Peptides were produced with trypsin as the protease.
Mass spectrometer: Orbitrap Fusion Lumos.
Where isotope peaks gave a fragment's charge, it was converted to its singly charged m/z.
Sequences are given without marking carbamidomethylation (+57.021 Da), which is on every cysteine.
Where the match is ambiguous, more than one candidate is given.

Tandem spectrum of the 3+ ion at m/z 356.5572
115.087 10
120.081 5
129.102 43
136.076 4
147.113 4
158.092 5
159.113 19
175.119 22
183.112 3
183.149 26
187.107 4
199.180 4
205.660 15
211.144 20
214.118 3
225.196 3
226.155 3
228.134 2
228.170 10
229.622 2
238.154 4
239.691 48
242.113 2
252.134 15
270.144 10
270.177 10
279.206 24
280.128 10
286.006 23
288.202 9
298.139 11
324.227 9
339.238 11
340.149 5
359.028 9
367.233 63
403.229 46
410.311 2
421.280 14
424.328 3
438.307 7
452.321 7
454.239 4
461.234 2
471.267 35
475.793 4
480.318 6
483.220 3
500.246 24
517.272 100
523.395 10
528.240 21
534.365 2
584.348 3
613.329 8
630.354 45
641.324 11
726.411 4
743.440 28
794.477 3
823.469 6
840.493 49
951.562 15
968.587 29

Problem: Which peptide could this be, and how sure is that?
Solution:
1. VKPLLNS[Formyl]IR - 90%

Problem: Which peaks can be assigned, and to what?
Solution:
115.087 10 unknown
120.081 5 unknown
129.102 43 unknown
136.076 4 unknown
147.113 4 unknown
158.092 5 y1-NH3
159.113 19 unknown
175.119 22 y1
183.112 3 unknown
183.149 26 unknown
187.107 4 unknown
199.180 4 unknown
205.660 15 unknown
211.144 20 b2-NH3
214.118 3 unknown
225.196 3 unknown
226.155 3 internal KP
228.134 2 internal LN
228.170 10 b2
229.622 2 unknown
238.154 4 unknown
239.691 48 unknown
242.113 2 unknown
252.134 15 unknown
270.144 10 unknown
270.177 10 unknown
279.206 24 unknown
280.128 10 unknown
286.006 23 unknown
288.202 9 y2
298.139 11 unknown
324.227 9 internal PLL
339.238 11 internal KPL
340.149 5 unknown
359.028 9 unknown
367.233 63 unknown
403.229 46 y3
410.311 2 a4
421.280 14 b4-NH3
424.328 3 unknown
438.307 7 b4
452.321 7 internal KPLL
454.239 4 unknown
461.234 2 unknown
471.267 35 unknown
475.793 4 y8-H2O++
480.318 6 unknown
483.220 3 unknown
500.246 24 y4-NH3
517.272 100 y4
523.395 10 unknown
528.240 21 unknown
534.365 2 b5-NH3
584.348 3 unknown
613.329 8 y5-NH3
630.354 45 y5
641.324 11 unknown
726.411 4 y6-NH3
743.440 28 y6
794.477 3 unknown
823.469 6 y7-NH3
840.493 49 y7
951.562 15 y8-NH3
968.587 29 y8

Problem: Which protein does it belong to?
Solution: Myosin-9 (Myh9, Q8VDD5), residues 834 to 842.

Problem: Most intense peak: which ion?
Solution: The ion y4 accounts for m/z 517.272: the last 4 residues (NSIR), charge 1+.